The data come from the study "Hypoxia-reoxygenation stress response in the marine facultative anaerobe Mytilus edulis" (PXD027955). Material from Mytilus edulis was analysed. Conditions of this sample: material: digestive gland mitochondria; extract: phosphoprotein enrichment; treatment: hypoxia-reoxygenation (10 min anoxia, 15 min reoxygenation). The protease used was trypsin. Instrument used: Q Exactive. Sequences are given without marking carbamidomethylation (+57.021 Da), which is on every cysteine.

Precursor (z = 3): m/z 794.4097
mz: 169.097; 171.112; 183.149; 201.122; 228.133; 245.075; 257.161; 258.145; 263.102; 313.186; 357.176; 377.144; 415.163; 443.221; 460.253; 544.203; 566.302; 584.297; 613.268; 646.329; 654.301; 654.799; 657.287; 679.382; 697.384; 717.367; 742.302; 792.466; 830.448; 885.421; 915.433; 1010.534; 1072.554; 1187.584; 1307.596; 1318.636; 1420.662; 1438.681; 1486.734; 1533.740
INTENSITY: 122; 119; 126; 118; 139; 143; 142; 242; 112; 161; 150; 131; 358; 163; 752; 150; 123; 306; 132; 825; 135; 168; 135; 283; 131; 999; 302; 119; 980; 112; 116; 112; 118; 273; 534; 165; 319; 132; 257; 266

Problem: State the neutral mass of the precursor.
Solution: (m/z − 1.00728) × 3 = 2380.207 Da.

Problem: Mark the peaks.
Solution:
169.097  int(PA)
171.112  b2
228.133  int(AGV)
245.075  int(DE)
257.161  y2-H2O
258.145  y2-NH3
357.176  b4
415.163  int(PAMD)
443.221  y4-NH3
460.253  y4
544.203  int(PAMDE)
646.329  y5
657.287  int(PAMDEI)
679.382  b8-H2O
697.384  b8
717.367  y6
830.448  y7
1318.636  y11
1420.662  b15-H2O
1438.681  b15
1486.734  y13
1533.740  b16-H2O

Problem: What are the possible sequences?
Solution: GIADLAGVPTPAMDEILAWGQQK [99%]

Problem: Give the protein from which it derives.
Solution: D-octopine dehydrogenase (OcDH, M1FHV2), residues 343 to 365; the same sequence is also encoded elsewhere (other genes: 1).